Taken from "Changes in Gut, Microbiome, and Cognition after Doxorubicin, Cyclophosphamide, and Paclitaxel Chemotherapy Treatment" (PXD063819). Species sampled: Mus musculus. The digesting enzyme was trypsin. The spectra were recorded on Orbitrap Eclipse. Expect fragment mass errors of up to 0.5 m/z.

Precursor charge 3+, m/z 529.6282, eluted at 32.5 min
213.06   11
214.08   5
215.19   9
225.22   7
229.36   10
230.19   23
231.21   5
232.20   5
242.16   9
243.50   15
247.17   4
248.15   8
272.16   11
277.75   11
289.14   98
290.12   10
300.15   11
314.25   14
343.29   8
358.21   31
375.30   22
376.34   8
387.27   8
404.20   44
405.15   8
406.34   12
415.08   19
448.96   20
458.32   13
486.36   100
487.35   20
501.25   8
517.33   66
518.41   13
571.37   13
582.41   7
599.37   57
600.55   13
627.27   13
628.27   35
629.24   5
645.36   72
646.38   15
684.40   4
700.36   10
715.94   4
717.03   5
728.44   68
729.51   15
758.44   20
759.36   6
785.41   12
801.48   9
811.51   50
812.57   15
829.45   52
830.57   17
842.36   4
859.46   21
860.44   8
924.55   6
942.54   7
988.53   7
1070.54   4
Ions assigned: y3 289.14 | y4 404.20 | y5 517.33 | y6 645.36 | y7 758.44 | y8 859.46 | y9 988.53 | b1 358.21 | b2 486.36 | b3 599.37 | b4 728.44 | b5 829.45 | b6 942.54 | b7 1070.54 | y3-NH3 272.16 | y6-H2O^2 314.25 | y8-NH3 842.36 | b3-NH3 582.41 | b5-H2O 811.51 | b6-H2O 924.55 | a2 458.32 | a3 571.37 | a5 801.48 | y4+i 405.15 | b2+i 487.35 | y5+i 518.41 | b3+i 600.55 | y6+i 646.38 | b4+i 729.51 | y7+i 759.36 | b5-H2O+i 812.57 | b5+i 830.57 | y8+i 860.44
ID: [TMT6plex]-QQLETLQLDGGR - 99%
PTMs: a TMT 6/10/11-plex tag on the N-terminus | Formula: C64[13C]4H116N19[15N]O23 | Precursor mass error: +0.1 ppm | Backbone bonds with an ion: 9 of 11 | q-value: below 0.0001 | Order not shown by the fragments: G10-R12